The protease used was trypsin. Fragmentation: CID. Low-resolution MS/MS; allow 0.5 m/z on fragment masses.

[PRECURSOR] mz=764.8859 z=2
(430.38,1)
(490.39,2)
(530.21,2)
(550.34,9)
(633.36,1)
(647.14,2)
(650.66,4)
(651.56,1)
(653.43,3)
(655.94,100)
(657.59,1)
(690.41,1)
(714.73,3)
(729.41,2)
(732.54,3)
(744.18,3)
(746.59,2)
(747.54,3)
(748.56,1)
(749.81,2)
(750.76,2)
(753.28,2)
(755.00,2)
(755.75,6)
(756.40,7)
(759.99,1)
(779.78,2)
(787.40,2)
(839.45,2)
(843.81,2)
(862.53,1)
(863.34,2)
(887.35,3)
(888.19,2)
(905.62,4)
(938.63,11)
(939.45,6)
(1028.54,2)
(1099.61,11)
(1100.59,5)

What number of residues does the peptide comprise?
The peptide has 11 residues.

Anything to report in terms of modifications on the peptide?
Yes; a TMT 6/10/11-plex tag on K11.

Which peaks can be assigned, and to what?
653.43 -> y3, 839.45 -> y5, 1099.61 -> y7, 550.34 -> y7++, 655.94 -> y9++, 1100.59 -> y7 M+1

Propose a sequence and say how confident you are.
AFPNPYADYNK[TMT6plex]
ID confidence: 0.98

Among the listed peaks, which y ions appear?
y3, y5, y7 and y9.

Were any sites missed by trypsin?
It has none.

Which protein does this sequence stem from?
Glutathione S-transferase LANCL1 (LANCL1, O43813), residues 5 to 15.

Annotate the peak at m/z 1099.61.
The peak at m/z 1099.61 is the ion y7, which here means the last 7 residues (PYADYNK), charge 1+.